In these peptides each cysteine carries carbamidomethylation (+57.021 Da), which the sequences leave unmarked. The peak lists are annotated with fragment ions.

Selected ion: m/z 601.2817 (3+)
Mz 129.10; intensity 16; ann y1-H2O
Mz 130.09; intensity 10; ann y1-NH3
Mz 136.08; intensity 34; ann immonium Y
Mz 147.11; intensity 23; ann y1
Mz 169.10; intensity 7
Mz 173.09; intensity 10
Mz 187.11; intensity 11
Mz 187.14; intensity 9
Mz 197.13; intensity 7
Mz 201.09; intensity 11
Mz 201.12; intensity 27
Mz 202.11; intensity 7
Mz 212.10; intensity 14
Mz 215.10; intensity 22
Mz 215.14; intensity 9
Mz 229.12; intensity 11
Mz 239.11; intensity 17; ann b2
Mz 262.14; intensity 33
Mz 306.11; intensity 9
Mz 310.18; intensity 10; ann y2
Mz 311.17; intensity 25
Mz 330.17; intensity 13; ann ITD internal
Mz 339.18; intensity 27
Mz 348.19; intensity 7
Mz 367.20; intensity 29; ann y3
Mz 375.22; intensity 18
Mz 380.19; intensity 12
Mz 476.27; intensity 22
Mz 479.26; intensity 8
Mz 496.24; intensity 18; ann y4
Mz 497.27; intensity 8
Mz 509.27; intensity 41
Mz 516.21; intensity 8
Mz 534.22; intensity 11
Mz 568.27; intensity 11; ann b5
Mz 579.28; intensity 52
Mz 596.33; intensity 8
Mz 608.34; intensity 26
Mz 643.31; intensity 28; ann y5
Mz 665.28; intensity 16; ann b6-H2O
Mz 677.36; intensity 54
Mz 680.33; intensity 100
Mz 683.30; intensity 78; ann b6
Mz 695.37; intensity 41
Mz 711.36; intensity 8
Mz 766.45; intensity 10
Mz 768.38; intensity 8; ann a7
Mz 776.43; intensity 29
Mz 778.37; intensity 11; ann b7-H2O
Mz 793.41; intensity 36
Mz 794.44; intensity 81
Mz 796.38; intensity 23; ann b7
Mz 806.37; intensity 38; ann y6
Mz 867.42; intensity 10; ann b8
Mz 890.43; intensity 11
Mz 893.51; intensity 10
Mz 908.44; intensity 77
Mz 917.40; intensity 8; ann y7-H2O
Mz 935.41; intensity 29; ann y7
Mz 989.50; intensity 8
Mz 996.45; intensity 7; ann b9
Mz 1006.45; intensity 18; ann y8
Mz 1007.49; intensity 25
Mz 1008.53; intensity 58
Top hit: HTITDDLAEYFEGYK
Probability correct: 99%
Competing matches: nothing close
Calculated mass: 1800.8206 Da
Precursor error: +1.5 ppm
Bonds covered: 11 of 14
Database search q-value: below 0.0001
Protein: mRNA binding protein (Esi_0007_0148, D8LRS9)
Protein positions: 290-304
Precursor neutral mass: 1800.823 Da
Order not shown by the fragments: H1-T2, I3-D5

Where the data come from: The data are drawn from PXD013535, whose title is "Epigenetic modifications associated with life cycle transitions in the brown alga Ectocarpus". The sample was taken from Ectocarpus siliculosus. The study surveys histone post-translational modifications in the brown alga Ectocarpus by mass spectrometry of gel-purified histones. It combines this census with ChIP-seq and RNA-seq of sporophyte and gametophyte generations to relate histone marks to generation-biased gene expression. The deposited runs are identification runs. Conditions of this sample: strain: Ec32; material: histones from isolated nuclei; extract: acid-extracted histones, SDS-PAGE gel band, protease digest. The enzyme used for digestion was trypsin. Recorded with HCD fragmentation (instrument: Q Exactive HF-X).